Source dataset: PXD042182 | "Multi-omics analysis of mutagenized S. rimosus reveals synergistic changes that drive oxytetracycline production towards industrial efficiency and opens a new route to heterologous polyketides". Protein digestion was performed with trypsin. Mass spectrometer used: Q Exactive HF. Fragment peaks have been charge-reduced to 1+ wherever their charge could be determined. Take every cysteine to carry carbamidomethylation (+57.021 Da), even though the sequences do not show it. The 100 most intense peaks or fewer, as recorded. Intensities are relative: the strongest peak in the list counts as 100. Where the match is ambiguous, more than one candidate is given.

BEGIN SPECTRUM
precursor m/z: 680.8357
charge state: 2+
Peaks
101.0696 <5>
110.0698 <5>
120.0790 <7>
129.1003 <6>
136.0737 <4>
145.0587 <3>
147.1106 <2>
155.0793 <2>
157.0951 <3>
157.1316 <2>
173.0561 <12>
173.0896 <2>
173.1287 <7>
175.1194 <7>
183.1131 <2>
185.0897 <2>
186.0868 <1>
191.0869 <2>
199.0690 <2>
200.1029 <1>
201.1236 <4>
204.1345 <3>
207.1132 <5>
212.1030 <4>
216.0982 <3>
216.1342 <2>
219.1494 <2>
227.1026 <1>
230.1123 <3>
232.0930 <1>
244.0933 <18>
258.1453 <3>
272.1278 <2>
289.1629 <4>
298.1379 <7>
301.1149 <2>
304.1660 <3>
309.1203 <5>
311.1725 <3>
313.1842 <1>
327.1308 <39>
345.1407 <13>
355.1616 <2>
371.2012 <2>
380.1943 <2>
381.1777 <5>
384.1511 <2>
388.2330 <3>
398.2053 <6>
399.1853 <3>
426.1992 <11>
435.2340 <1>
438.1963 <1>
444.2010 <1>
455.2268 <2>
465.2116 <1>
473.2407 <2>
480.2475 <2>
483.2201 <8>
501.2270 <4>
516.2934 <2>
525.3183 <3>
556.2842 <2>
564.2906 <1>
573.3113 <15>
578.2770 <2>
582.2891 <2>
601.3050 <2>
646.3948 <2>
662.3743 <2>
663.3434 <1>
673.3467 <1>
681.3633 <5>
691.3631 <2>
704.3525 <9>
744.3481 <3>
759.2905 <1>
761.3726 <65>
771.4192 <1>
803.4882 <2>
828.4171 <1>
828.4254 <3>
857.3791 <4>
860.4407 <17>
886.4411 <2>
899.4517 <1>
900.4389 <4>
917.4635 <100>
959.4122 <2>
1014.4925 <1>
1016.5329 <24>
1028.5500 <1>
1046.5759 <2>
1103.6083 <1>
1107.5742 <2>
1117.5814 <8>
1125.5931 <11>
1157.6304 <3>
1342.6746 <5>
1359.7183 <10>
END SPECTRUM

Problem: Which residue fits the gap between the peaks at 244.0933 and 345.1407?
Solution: The two peaks differ by 101.0474; this matches threonine (T), residue mass 101.0477.

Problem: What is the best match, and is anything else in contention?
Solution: DGATVGVGMGQVNR
Match probability: 99%

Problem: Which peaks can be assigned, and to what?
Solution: y9 at 917.46, y7 at 761.37, b4-H2O at 327.13, y10 at 1016.53, b3 at 244.09, y8 at 860.44, y5 at 573.31, b4 at 345.14, b2 at 173.06, b5-H2O at 426.20, y6 at 704.35, b6-H2O at 483.22, y11 at 1117.58, internal TV-CO at 173.13, y1 at 175.12, imm Q at 101.07, y9-NH3 at 900.44, internal GAT-H2O at 212.10, b6 at 501.23, internal TV at 201.12, y2 at 289.16, y7-NH3 at 744.35, internal GAT at 230.11, a3 at 216.10, y3 at 388.23, internal TVG at 258.15, a2 at 145.06, b7-H2O at 582.29, internal TV-H2O at 183.11, y4 at 516.29, y5-NH3 at 556.28, y3-NH3 at 371.20, internal GQ at 186.09